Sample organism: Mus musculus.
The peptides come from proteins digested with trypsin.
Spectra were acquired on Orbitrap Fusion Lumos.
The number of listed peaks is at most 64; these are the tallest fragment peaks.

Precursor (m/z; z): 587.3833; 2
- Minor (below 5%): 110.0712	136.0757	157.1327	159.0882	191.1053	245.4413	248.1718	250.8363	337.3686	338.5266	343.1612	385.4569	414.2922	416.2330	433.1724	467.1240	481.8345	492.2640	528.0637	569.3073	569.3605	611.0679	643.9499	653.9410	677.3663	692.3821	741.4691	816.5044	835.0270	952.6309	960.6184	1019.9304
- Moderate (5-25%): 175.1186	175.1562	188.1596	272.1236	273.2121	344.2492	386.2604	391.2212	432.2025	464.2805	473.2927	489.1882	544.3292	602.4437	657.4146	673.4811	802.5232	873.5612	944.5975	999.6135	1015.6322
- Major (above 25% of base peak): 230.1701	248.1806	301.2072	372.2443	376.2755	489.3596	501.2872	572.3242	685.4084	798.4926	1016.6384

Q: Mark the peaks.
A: 376.2755 y1 | 489.3596 y2 | 602.4437 y3 | 673.4811 y4 | 802.5232 y5 | 873.5612 y6 | 301.2072 b1 | 372.2443 b2 | 501.2872 b3 | 572.3242 b4 | 685.4084 b5 | 798.4926 b6 | 273.2121 a1 | 344.2492 a2 | 473.2927 a3 | 544.3292 a4 | 657.4146 a5 | 272.1236 int. AEA | 230.1701 cleaved tag

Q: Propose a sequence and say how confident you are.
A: (+229.16)-AAEAILK(+229.16)
Est. probability: 98%

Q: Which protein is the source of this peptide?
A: Rabankyrin-5 (Ankfy1, Q810B6), residues 852 to 858 (shared; other genes: 3).

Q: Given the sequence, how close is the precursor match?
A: We calculate m/z 587.3840, so the error is -1.2 ppm.

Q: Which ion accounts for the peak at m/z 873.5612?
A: That's y6 at m/z 873.5612, in other words the last 6 residues (AEAILK), charge 1+.

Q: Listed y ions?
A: y1, y2, y3, y4, y5 and y6.